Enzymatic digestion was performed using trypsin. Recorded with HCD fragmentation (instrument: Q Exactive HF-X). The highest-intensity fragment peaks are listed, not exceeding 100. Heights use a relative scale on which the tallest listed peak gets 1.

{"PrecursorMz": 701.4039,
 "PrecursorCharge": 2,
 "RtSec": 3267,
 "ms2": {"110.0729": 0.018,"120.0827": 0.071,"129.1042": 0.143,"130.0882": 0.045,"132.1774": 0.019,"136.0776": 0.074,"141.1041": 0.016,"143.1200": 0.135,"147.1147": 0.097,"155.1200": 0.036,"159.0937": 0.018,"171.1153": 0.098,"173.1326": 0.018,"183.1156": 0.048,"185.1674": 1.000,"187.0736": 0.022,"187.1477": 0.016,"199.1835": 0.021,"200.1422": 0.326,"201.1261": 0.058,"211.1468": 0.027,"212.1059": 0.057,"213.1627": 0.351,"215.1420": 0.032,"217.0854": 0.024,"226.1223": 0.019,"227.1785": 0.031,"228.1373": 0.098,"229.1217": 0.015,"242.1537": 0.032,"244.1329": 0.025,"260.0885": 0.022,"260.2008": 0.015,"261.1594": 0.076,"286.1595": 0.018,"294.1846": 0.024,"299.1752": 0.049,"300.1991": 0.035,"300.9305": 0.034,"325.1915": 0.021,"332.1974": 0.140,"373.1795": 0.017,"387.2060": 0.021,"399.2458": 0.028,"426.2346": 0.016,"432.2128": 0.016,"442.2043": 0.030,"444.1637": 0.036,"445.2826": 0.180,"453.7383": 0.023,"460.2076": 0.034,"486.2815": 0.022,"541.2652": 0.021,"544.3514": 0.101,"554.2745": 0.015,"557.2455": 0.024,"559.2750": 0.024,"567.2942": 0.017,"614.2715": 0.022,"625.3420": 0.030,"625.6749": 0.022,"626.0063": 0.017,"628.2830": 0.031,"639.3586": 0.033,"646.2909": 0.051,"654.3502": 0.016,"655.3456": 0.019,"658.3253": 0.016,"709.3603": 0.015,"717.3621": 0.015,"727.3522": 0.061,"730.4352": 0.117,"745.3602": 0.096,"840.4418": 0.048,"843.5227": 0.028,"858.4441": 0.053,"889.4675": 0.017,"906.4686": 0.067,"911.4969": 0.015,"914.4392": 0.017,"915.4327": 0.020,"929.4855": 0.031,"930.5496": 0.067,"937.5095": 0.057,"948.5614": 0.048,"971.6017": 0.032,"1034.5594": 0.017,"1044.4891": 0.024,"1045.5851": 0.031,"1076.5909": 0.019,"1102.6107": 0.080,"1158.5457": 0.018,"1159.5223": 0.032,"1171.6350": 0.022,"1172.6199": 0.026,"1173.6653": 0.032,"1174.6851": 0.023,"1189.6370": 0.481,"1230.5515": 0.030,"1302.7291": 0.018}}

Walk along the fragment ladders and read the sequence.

The precursor appears at m/z 701.4039 with charge 2+; its neutral mass is 1400.793 Da.

y series, read from the C-terminus, beginning at water plus a proton (19.018):
y1 147.1147: +128.0969 = K
y2 261.1594: +114.0447 = N
y3 332.1974: +71.0380 = A
y4 445.2826: +113.0852 = L/I
y5 544.3514: +99.0688 = V
y6 730.4352: +186.0838 = W
y7 843.5227: +113.0875 = L/I
y8 930.5496: +87.0269 = S
y9 1045.5851: +115.0355 = D
y10 1102.6107: +57.0256 = G
y11 1189.6370: +87.0263 = S
y12 1302.7291: +113.0921 = L/I
Last y ion to MH+: 99.07 = V

From a start of one proton (1.007), the b ions read from the N-terminal end:
b2 213.1627: +212.1554 = perhaps L/I + V (order unknown)
b3 300.1991: +87.0364 = S
b(n) 559.2750: +259.0759 = an unresolved gap
b(n) 858.4441: +299.1691 = perhaps L/I + W (order unknown)

This spectrum was matched to VISGDSLWVIANK, which has a computed mass of 1400.766 Da. Telling L from I takes more than these masses.

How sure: 99%
Peak assignments: a2 at 185.1674, y11 at 1189.6370, b2 at 213.1627, y4 at 445.2826, y1-H2O at 129.1042, y3 at 332.1974, y6 at 730.4352, y5 at 544.3514, y1 at 147.1147, y10 at 1102.6107, y2 at 261.1594, y8 at 930.5496, int(IS) at 201.1261, b8 at 858.4441, int(IAN) at 299.1752, b8-H2O at 840.4418, int(IS-H2O) at 183.1156, y1-NH3 at 130.0882, b3 at 300.1991, y9 at 1045.5851, int(LWV) at 399.2458, y7 at 843.5227, y11-NH3 at 1172.6199, y2-NH3 at 244.1329, b6 at 559.2750, y11-H2O at 1171.6350, int(SLWV) at 486.2815, int(SLW) at 387.2060, b6-H2O at 541.2652, int(IS-CO) at 173.1326, int(WV) at 286.1595, W immonium at 159.0937, y12 at 1302.7291, int(ISGD) at 373.1795, b7-H2O at 654.3502